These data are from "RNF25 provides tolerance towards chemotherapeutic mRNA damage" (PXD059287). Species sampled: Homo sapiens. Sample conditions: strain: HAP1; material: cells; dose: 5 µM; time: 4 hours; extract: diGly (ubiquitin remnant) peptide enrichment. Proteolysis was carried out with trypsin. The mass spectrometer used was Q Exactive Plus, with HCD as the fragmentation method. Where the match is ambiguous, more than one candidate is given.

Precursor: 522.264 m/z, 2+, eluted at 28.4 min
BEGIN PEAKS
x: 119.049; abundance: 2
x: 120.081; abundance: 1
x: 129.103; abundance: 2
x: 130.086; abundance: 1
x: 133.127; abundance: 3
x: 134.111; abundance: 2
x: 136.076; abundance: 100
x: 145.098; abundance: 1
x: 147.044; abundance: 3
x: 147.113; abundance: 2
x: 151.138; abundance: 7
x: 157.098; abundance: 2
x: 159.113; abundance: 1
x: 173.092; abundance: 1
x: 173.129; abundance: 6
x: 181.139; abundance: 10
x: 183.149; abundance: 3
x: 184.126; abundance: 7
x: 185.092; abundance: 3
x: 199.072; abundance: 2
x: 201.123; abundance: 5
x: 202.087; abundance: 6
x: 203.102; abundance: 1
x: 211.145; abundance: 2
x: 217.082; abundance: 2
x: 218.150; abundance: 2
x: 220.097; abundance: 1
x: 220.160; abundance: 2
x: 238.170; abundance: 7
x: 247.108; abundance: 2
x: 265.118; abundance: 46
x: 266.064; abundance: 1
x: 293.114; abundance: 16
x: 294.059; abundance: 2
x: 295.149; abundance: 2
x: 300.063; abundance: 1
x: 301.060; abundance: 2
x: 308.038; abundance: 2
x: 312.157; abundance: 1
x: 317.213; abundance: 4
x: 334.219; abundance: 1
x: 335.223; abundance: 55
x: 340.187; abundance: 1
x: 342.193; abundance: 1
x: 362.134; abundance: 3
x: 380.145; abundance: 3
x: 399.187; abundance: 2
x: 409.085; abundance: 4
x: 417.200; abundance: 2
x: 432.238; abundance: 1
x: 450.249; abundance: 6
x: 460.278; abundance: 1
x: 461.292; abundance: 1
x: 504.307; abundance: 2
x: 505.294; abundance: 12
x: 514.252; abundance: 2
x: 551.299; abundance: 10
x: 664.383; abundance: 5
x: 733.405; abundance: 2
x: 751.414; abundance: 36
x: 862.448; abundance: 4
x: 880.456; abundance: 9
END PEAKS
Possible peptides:
- YESLTDPSK[Label:2H(4)] (99%)
Modifications: a SILAC label on K9
Formula: C45H66[2H]4N10O18
Calculated monoisotopic mass: 1042.5121 Da
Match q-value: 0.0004
Observed mass: 1042.513 Da
Residues whose order the peaks leave open: none
Assigned peaks:
BEGIN PEAKS
x: 119.049; abundance: 2; ann: unknown
x: 120.081; abundance: 1; ann: unknown
x: 129.103; abundance: 2; ann: unknown
x: 130.086; abundance: 1; ann: unknown
x: 133.127; abundance: 3; ann: y1-H2O
x: 134.111; abundance: 2; ann: y1-NH3
x: 136.076; abundance: 100; ann: immonium Y
x: 145.098; abundance: 1; ann: unknown
x: 147.044; abundance: 3; ann: unknown
x: 147.113; abundance: 2; ann: unknown
x: 151.138; abundance: 7; ann: y1
x: 157.098; abundance: 2; ann: int. PS-CO
x: 159.113; abundance: 1; ann: unknown
x: 173.092; abundance: 1; ann: unknown
x: 173.129; abundance: 6; ann: int. SL-CO
x: 181.139; abundance: 10; ann: unknown
x: 183.149; abundance: 3; ann: unknown
x: 184.126; abundance: 7; ann: unknown
x: 185.092; abundance: 3; ann: int. PS
x: 199.072; abundance: 2; ann: int. ES-H2O
x: 201.123; abundance: 5; ann: int. SL
x: 202.087; abundance: 6; ann: unknown
x: 203.102; abundance: 1; ann: unknown
x: 211.145; abundance: 2; ann: unknown
x: 217.082; abundance: 2; ann: int. ES
x: 218.150; abundance: 2; ann: unknown
x: 220.097; abundance: 1; ann: unknown
x: 220.160; abundance: 2; ann: y2-H2O
x: 238.170; abundance: 7; ann: y2
x: 247.108; abundance: 2; ann: unknown
x: 265.118; abundance: 46; ann: a2
x: 266.064; abundance: 1; ann: unknown
x: 293.114; abundance: 16; ann: b2
x: 294.059; abundance: 2; ann: unknown
x: 295.149; abundance: 2; ann: unknown
x: 300.063; abundance: 1; ann: unknown
x: 301.060; abundance: 2; ann: unknown
x: 308.038; abundance: 2; ann: unknown
x: 312.157; abundance: 1; ann: unknown
x: 317.213; abundance: 4; ann: y3-H2O
x: 334.219; abundance: 1; ann: unknown
x: 335.223; abundance: 55; ann: y3
x: 340.187; abundance: 1; ann: unknown
x: 342.193; abundance: 1; ann: unknown
x: 362.134; abundance: 3; ann: b3-H2O
x: 380.145; abundance: 3; ann: b3
x: 399.187; abundance: 2; ann: unknown
x: 409.085; abundance: 4; ann: unknown
x: 417.200; abundance: 2; ann: int. SLTD
x: 432.238; abundance: 1; ann: y4-H2O
x: 450.249; abundance: 6; ann: y4
x: 460.278; abundance: 1; ann: unknown
x: 461.292; abundance: 1; ann: unknown
x: 504.307; abundance: 2; ann: unknown
x: 505.294; abundance: 12; ann: unknown
x: 514.252; abundance: 2; ann: unknown
x: 551.299; abundance: 10; ann: y5
x: 664.383; abundance: 5; ann: y6
x: 733.405; abundance: 2; ann: y7-H2O
x: 751.414; abundance: 36; ann: y7
x: 862.448; abundance: 4; ann: y8-H2O
x: 880.456; abundance: 9; ann: y8
END PEAKS